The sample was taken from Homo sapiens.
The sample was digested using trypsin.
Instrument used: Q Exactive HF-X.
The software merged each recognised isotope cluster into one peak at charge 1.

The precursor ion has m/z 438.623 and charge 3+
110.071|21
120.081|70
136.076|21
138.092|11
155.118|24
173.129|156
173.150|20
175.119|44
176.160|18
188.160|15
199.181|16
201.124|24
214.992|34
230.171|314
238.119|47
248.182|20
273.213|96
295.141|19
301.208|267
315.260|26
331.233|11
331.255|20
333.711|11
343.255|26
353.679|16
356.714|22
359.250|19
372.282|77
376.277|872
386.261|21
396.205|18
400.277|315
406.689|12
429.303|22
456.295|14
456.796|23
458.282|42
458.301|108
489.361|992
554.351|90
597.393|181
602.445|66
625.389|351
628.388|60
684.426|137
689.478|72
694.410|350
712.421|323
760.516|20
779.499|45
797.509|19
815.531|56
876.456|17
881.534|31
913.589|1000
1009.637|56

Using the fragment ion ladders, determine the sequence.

Precursor: m/z 438.623; charge: 3+; neutral mass: 1312.847 Da.

y ladder from the C-terminus, baseline water + proton = 19.018:
y1 376.277: +357.259 = K(+229.16)
y2 489.361: +113.084 = L/I
y3 602.445: +113.084 = L/I
y4 689.478: +87.033 = S
y5 760.516: +71.038 = A
From: last y ion; to: whole peptide (MH+); difference: 553.34 = an unread stretch

b series (read from the N-terminus; start 1.007, a proton):
b1 301.208: +300.201 = A with the terminal +229.16
b2 400.277: +99.069 = V
b4 554.351: +154.074 = a gap, perhaps G + P
b5 625.389: +71.038 = A
b6 712.421: +87.032 = S
From the last b ion up to MH+ less water: 583.42 = an unread stretch

Partial sequence: (+229.16)-AV(154.074 Da)ASLLK(+229.16). Leu and Ile weigh the same, so both are written L.

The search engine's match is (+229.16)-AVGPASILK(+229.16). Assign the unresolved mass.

154.074 = GP (calculated 154.074)
Calculated mass 1312.848 Da; observed 1312.847 Da.

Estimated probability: 99%
Peak annotations:
| m/z | ion |
|---|---|
| 173.129 | internal SI-CO |
| 201.124 | internal SI |
| 230.171 | tag ion |
| 273.213 | a_1 |
| 301.208 | b_1 |
| 359.250 | y_1-NH3 |
| 372.282 | a_2 |
| 376.277 | y_1 |
| 400.277 | b_2 |
| 429.303 | a_3 |
| 489.361 | y_2 |
| 554.351 | b_4 |
| 597.393 | a_5 |
| 602.445 | y_3 |
| 625.389 | b_5 |
| 684.426 | a_6 |
| 689.478 | y_4 |
| 694.410 | b_6-H2O |
| 712.421 | b_6 |
| 760.516 | y_5 |